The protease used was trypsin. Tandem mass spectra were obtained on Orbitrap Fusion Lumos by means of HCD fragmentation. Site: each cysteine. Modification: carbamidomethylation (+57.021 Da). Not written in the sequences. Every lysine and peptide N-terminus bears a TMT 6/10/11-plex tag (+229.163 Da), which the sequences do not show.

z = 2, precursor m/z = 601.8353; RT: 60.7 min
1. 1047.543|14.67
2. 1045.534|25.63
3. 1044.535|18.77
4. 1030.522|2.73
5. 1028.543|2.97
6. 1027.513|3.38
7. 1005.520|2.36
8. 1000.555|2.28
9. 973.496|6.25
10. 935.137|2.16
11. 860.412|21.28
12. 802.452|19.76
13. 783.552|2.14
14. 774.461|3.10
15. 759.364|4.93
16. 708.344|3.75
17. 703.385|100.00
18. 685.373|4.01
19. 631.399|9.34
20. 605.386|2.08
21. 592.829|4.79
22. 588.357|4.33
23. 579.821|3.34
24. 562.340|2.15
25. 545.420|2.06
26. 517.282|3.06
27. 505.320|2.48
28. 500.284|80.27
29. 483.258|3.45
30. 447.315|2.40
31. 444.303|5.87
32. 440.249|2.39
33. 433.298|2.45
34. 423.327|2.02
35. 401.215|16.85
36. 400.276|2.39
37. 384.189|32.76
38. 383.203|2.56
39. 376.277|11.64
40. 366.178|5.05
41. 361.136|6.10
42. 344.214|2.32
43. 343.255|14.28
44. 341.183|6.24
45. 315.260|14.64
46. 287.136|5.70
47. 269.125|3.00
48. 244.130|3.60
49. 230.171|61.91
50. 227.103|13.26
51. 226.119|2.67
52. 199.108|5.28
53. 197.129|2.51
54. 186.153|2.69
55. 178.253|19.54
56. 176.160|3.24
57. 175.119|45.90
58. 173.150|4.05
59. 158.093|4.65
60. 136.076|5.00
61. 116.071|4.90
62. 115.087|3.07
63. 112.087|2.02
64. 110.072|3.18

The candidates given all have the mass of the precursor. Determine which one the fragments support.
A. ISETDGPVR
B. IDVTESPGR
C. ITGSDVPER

Answer: C

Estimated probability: 99%
Fragment annotation: 112.087: immonium R-NH3, 158.093: y1-NH3, 175.119: y1, 197.129: internal-VP, 199.108: internal-PE-CO, 227.103: internal-PE, 230.171: tag ion, 287.136: y2-NH3, 315.260: a1, 343.255: b1, 361.136: internal-TGSD, 383.203: y3-H2O, 384.189: y3-NH3, 401.215: y3, 444.303: b2, 483.258: y4-NH3, 500.284: y4, 588.357: b4, 592.829: p-H2O++, 685.373: b5-H2O, 703.385: b5, 759.364: y7, 774.461: a6, 802.452: b6, 860.412: y8, 1000.555: a8, 1028.543: b8